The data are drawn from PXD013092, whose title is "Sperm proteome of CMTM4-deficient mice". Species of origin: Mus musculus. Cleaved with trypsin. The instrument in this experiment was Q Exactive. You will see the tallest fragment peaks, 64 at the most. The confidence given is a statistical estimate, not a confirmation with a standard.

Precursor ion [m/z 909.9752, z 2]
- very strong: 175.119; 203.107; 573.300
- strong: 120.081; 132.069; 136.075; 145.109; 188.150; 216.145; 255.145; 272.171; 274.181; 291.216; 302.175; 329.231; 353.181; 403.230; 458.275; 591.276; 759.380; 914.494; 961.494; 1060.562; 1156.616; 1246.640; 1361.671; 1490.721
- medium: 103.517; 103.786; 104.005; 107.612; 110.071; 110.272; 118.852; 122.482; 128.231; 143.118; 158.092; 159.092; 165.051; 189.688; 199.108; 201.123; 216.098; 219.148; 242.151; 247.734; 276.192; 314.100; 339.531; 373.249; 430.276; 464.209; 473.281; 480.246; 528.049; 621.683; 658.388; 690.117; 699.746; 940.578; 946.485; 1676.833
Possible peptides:
- [iTRAQ4plex]-ALEDWVSSETTALPR	high, 99%
Modified residues: an iTRAQ 4-plex tag on the N-terminus | Intensity explained: 47% | Bond coverage: 9 of 14 | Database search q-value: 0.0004 | Measured neutral mass: 1817.936 Da
Peak labels:
573.300 → b4
175.119 → y1
272.171 → y2
216.145 → b1
961.494 → y9
1246.640 → y11
145.109 → intact tag
255.145 → y2-NH3
1060.562 → y10
458.275 → b3
188.150 → a1
329.231 → b2
1361.671 → y12
759.380 → b5
1490.721 → y13
159.092 → Imm-W
658.388 → y6
158.092 → y1-NH3
430.276 → a3